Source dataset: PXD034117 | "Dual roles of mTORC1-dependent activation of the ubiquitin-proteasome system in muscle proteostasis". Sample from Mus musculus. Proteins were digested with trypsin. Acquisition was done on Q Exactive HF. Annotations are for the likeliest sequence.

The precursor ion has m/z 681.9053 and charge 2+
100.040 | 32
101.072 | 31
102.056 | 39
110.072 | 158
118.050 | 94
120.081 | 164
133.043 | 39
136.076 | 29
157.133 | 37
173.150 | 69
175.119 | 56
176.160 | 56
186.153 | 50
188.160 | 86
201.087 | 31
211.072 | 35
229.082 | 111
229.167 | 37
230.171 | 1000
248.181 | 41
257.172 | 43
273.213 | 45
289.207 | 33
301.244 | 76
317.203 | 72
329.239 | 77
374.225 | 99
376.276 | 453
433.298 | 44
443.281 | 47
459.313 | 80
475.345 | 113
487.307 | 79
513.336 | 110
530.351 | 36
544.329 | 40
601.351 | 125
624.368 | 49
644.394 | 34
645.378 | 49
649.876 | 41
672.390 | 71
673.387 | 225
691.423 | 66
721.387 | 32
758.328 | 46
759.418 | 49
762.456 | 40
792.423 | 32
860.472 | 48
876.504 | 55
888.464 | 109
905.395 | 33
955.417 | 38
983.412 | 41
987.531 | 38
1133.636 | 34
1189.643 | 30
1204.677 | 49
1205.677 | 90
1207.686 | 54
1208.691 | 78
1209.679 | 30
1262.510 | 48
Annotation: 376.276 is y1 +K[TMT6plex], 475.345 is y2 +V, 691.423 is y4 +SE, 762.456 is y5 +A, 876.504 is y6 +N, 317.203 is b1 +[TMT6plex]-S, 374.225 is b2 +G, 487.307 is b3 +I, 601.351 is b4 +N, 672.390 is b5 +A, 759.418 is b6 +S, 888.464 is b7 +E, 987.531 is b8 +V, 289.207 is a1, 459.313 is a3, 644.394 is a5, 860.472 is a7, 673.387 is parent-NH3 2+, 102.056 is imm(E), 230.171 is tag ion
Proposed peptides:
- [TMT6plex]-SGINASEVK[TMT6plex] | 0.99
Chemical formula: C53[13C]8H105N13[15N]2O19
Precursor error: +2.9 ppm
Intensity explained: 54%
Protein: Nebulin (Neb, A0A571BF58)
Position in protein: 5384-5392
Neutral mass: 1361.796 Da